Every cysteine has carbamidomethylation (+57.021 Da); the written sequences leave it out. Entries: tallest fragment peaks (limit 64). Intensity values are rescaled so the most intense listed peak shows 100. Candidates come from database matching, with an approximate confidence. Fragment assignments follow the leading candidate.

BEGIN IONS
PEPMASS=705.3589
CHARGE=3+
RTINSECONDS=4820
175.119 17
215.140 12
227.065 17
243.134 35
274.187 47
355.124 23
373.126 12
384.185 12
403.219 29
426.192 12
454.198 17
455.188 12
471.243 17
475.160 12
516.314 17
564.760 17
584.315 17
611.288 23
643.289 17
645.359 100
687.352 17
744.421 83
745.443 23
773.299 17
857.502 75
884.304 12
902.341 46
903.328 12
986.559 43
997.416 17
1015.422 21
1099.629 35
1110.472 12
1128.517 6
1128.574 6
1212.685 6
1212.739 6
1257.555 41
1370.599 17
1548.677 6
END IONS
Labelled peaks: y5 = 645.359, y6 = 744.421, y7 = 857.502, y2 = 274.187, b8 = 902.341, y8 = 986.559, b11 = 1257.555, y9 = 1099.629, EL internal = 243.134, b3-H2O = 355.124, b9 = 1015.422, y1 = 175.119, b2-H2O = 227.065, b4-H2O = 454.198, ELVE internal = 471.243, y4 = 516.314, b7 = 773.299, b9-H2O = 997.416, EL-CO internal = 215.140, b10 = 1128.517, y10 = 1212.739
Best hit: EDQVDDAELLELVELEVR
Assignment confidence: 99%
Modified residues: none; Chemical formula: C90H148N22O36; Precursor error: +5.8 ppm; Bond coverage: 10 of 17; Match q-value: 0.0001

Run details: Sample: Arabidopsis thaliana. Proteolysis: trypsin. Data were collected on TripleTOF 5600.